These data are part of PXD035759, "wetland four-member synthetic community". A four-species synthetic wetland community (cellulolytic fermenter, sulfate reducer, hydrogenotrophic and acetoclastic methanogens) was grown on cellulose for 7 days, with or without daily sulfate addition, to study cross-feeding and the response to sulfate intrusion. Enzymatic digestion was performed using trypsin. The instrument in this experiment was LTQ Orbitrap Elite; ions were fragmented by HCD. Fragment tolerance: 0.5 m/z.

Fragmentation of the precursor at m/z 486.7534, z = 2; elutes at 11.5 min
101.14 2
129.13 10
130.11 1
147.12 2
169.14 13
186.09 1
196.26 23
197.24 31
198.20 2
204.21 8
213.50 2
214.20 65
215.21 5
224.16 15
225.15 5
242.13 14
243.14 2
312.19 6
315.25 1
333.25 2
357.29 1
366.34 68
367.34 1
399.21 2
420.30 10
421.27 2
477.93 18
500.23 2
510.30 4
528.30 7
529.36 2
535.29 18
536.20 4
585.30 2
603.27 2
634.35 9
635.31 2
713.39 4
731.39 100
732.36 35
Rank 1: QIPVDSEGK (prob. 99%)
Modifications: none | Calculated mass: 971.4924 Da | Precursor mass error: -0.1 ppm | Cleavages seen: 7 of 8 | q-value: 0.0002 | Protein: PP-loop domain protein (Ccel_3258, B8I0Z1) | Protein positions: 14-22 | Taxon: Ruminiclostridium cellulolyticum | Residues the ladder does not order: Q1-I2
Marked peaks:
101.14 2 a(1)
129.13 10 y(1)-H2O
130.11 1 ?
147.12 2 y(1)
169.14 13 ?
186.09 1 ?
196.26 23 ?
197.24 31 ?
198.20 2 ?
204.21 8 y(2)
213.50 2 ?
214.20 65 a(2)
215.21 5 ?
224.16 15 b(2)-H2O
225.15 5 ?
242.13 14 b(2)
243.14 2 ?
312.19 6 ?
315.25 1 ?
333.25 2 y(3)
357.29 1 ?
366.34 68 y(7)++
367.34 1 ?
399.21 2 ?
420.30 10 y(4)
421.27 2 ?
477.93 18 parent-H2O++
500.23 2 ?
510.30 4 ?
528.30 7 ?
529.36 2 ?
535.29 18 y(5)
536.20 4 y(5) 13C
585.30 2 ?
603.27 2 ?
634.35 9 y(6)
635.31 2 y(6) 13C
713.39 4 y(7)-H2O
731.39 100 y(7)
732.36 35 y(7) 13C